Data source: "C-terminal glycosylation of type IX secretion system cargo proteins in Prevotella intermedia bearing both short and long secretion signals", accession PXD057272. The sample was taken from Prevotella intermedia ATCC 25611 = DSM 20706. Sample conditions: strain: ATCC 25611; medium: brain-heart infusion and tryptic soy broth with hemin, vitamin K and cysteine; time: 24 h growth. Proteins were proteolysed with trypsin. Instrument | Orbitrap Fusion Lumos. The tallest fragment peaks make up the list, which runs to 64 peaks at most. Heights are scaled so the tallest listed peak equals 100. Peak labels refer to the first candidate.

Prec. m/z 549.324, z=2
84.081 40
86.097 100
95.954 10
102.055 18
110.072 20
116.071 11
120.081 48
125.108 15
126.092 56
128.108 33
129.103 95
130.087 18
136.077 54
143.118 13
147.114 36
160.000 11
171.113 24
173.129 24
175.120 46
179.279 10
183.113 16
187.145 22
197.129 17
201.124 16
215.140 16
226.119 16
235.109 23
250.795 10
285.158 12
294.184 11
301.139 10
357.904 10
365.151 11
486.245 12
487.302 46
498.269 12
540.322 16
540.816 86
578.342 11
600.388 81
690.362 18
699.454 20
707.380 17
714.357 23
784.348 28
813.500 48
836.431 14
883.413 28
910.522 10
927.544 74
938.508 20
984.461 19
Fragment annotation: [(175.120, "y1"), (487.302, "y4"), (600.388, "y5"), (699.454, "y6"), (813.500, "y7"), (927.544, "y8"), (171.113, "b1"), (285.158, "b2"), (498.269, "b4"), (910.522, "y8-NH3"), (143.118, "a1"), (540.322, "precursor-H2O 2+"), (540.816, "precursor-NH3 2+"), (84.081, "imm(K-NH3)"), (86.097, "imm(L/I)")]
Peptide call: [Acetyl]-KNNVIAQLR
Chance of being right: 0.80
Next best: K[Acetyl]NNVIAQLR 0.05